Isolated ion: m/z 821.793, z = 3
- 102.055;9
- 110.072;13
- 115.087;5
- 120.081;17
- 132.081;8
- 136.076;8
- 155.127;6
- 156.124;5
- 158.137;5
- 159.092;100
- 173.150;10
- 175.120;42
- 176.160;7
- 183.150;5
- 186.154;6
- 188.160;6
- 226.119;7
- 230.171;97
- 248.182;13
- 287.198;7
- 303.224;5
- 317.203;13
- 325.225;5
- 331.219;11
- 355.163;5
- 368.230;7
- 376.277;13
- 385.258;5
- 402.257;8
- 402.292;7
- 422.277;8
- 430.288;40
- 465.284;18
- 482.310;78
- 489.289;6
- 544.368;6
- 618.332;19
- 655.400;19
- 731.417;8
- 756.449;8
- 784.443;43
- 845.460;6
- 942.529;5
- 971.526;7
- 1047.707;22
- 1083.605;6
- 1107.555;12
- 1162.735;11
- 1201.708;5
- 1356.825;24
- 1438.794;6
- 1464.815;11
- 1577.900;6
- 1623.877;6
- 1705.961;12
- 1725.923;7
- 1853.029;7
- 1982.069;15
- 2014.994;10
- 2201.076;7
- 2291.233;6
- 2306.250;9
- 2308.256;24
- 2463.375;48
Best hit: [TMT6plex]-TASEINFDK[TMT6plex]LQFEPPLR
Match confidence: near certain, 99%
Competing matches: n/a
Modified residues: a TMT 6/10/11-plex tag on the N-terminus and a TMT 6/10/11-plex tag on K9
Chemical formula: C107[13C]8H181N25[15N]2O32
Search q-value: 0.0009
Matched peaks:
- cleaved tag, 230.17
- y4, 482.31
- p, 2463.38
- y1, 175.12
- y9, 1356.83
- b4, 618.33
- y4-NH3, 465.28
- imm F, 120.08
- b13, 1982.07
- b8, 1107.56
- b11, 1705.96
- b1, 331.22
- b9, 1464.82
- imm E, 102.06
- b2, 402.26
- b5, 731.42
- y3-NH3, 368.23
- b12, 1853.03
- b10, 1577.90
- b6, 845.46
- b3, 489.29
- a1, 303.22
- y3, 385.26

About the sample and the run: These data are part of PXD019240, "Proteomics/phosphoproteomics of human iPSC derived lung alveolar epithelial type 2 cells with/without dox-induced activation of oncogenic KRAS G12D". The analysed material came from Homo sapiens. Recorded for this sample: strain: iPSC line with NKX2-1 GFP and SFTPC tdTomato reporters; material: iPSC-derived alveolar epithelial type 2 cells; genotype: doxycycline-inducible KRAS G12D in AAVS1; extract: whole proteome; tmt mix: doxycycline vs vehicle. Protease for the digest: trypsin. The spectra were recorded on Q Exactive HF-X. Peaks come from MaxQuant's processed lists, in which most multiply charged fragments are given as 1+.